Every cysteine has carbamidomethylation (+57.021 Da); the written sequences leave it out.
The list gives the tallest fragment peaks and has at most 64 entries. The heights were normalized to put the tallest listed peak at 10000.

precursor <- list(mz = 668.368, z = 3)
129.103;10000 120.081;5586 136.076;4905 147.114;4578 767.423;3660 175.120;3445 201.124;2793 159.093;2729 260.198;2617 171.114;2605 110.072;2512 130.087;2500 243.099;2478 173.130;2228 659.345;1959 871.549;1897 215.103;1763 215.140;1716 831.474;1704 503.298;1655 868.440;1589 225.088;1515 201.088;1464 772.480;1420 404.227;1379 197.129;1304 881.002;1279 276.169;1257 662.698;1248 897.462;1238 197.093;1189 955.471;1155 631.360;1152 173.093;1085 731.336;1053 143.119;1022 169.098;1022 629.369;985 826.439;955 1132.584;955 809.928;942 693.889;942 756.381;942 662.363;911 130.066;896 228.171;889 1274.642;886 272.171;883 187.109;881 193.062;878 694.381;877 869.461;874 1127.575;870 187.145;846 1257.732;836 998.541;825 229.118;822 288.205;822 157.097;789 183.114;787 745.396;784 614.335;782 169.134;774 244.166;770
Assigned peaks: 129.103 = y1-H2O, 120.081 = immonium F, 147.114 = y1, 767.423 = y13^2+, 260.198 = y2, 130.087 = y1-NH3, 243.099 = b2, 871.549 = y7, 215.103 = a2, 831.474 = y14^2+, 225.088 = b2-H2O, 772.480 = y6, 881.002 = y15^2+, 662.698 = precursor-NH3^3+, 629.369 = y11^2+, 1132.584 = b10, 693.889 = y12^2+, 662.363 = precursor-H2O^3+, 1257.732 = y11
Possible peptides:
1. [Acetyl]-AEVKFEGDTLVNRIELK | 85%
Modifications: acetylation on the N-terminus | Calculated monoisotopic mass: 2002.0735 Da | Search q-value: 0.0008 | Taxon: Aequorea victoria | Neutral mass: 2002.082 Da

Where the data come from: The sample originates from Homo sapiens. The sample: material: integrin adhesion complexes from keratinocytes; time: 72 h culture; extract: DTBP-crosslinked integrin adhesion complex isolation, in-gel trypsin digestion. Enzymatic digestion was performed using trypsin. Spectra were acquired on Q Exactive HF.